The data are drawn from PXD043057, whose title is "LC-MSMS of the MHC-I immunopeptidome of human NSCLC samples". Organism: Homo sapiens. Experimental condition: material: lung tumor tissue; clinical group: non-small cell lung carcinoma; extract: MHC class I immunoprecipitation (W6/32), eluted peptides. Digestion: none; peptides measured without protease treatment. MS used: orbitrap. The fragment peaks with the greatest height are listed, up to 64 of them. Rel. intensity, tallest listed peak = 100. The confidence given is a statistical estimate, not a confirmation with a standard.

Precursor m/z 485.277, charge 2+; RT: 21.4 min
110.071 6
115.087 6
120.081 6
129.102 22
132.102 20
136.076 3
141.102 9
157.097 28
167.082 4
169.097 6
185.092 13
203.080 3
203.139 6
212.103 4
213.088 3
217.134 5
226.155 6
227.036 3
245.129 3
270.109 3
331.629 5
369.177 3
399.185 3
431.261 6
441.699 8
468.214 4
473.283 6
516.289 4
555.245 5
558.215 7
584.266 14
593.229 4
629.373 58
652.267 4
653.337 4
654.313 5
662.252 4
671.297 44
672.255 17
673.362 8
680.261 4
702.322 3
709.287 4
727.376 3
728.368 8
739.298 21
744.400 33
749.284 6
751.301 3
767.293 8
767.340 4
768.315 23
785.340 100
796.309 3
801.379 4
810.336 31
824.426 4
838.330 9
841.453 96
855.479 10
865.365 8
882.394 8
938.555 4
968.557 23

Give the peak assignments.
132.102 [y1 +L]; 473.283 [y4 +QRG]; 629.373 [y6 +GV]; 744.400 [y7 +D]; 841.453 [y8 +P]; 226.155 [b2 +KP]; 727.376 [y7-NH3]; 824.426 [y8-NH3]; 270.109 [int. PDG]; 369.177 [int. PDGV]; 653.337 [int. PDGVQR]

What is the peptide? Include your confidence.
1. KPDGVQRGL	near certain
Further peaks fit a co-eluting peptide: APFVSKSSM(ox), charge 2, m/z 485.24; its peaks: 169.097 [b2]; 468.214 [y4]; 555.245 [y5]; 654.313 [y6]; 801.379 [y7]